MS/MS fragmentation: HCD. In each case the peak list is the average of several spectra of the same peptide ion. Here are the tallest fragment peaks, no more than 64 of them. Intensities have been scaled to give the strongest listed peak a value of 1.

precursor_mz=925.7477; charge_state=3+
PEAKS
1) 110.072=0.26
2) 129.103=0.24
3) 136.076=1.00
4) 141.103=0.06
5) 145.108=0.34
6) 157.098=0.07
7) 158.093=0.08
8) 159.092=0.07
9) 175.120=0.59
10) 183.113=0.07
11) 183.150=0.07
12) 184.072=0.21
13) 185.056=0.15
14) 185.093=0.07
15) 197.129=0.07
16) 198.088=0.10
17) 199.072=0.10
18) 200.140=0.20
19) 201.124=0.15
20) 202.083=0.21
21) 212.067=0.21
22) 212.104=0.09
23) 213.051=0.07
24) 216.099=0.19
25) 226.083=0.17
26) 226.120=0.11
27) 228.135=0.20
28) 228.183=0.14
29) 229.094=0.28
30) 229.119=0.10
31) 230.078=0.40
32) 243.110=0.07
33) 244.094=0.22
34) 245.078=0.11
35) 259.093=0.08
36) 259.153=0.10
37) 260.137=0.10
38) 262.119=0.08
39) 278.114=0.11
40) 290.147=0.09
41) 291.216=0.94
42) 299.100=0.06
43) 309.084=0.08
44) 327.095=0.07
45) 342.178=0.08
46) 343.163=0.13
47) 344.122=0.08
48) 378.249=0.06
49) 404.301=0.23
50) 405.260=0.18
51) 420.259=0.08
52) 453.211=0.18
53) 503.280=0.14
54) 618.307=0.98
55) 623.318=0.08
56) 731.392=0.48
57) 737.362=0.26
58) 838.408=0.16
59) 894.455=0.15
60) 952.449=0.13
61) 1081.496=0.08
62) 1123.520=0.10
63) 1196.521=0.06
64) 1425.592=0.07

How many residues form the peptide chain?
Peptide length = 23 residues.

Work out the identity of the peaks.
175.12 -> y1+ | 290.15 -> y2+ | 453.21 -> y3+ | 623.32 -> y5+ | 737.36 -> y7+ | 838.41 -> y8+ | 952.45 -> y9+ | 1081.50 -> y10+ | 1196.52 -> y11+ | 1425.59 -> y13+ | 503.28 -> b3+ | 618.31 -> b4+ | 731.39 -> b5+ | 894.46 -> b6+ | 1123.52 -> b8+ | 158.09 -> y1-NH3+ | 198.09 -> int(TGG-H2O) | 216.10 -> int(TGG) | 228.14 -> int(GGI) | 342.18 -> int(NIN) | 343.16 -> int(IND) | 344.12 -> int(NDN) | 136.08 -> Imm-Y | 145.11 -> intact tag

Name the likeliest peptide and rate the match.
(+144.10)-MINDLYNDNINDDENTGGGIYDR - 99%

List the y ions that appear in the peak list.
y1, y2, y3, y5, y7, y8, y9, y10, y11 and y13.

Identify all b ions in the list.
b3, b4, b5, b6 and b8.

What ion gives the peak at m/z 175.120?
The signal at m/z 175.120 is annotated y1+: the last residue (R), charge 1+.